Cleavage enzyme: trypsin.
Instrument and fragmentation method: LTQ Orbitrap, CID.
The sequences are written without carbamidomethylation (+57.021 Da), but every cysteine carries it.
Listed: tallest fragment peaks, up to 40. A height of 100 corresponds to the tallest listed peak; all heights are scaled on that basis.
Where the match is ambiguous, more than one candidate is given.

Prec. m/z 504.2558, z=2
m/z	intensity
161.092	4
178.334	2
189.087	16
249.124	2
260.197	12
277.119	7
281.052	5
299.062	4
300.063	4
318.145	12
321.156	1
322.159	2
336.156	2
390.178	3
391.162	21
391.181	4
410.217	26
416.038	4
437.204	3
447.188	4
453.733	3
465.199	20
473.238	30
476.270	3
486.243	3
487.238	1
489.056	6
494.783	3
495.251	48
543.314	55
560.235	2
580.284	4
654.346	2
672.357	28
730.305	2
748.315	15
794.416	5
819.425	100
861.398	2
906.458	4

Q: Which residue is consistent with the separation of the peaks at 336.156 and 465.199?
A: Peak-to-peak difference 129.043; matches glutamate (E), residue mass 129.043.

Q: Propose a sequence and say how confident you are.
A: TSFEPADLK
Confidence: 99%

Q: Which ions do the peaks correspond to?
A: 260.20 is y2 +LK | 543.31 is y5 +PAD | 672.36 is y6 +E | 819.43 is y7 +F | 410.22 is y7++ | 906.46 is y8 +S | 453.73 is y8++ | 189.09 is b2 +TS | 336.16 is b3 +F | 465.20 is b4 +E | 748.32 is b7 +PAD | 861.40 is b8 +L | 654.35 is y6-H2O | 318.15 is b3-H2O | 447.19 is b4-H2O | 730.31 is b7-H2O | 161.09 is a2 | 437.20 is a4 | 495.25 is precursor-H2O++ | 249.12 is internal FE-CO | 277.12 is internal FE

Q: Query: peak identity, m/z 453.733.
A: The peak at m/z 453.733 belongs to y8++, i.e. the last 8 residues (SFEPADLK), charge 2+.

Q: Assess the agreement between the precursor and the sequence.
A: Referenced to the computed m/z of 504.2558, the error is -0.1 ppm.

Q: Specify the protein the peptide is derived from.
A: Glucosamine-6-phosphate isomerase (TMSFP482_17510, A0A5S9C4L5), residues 161 to 169; it is shared, with other genes numbering 5.

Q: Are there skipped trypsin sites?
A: No site was missed.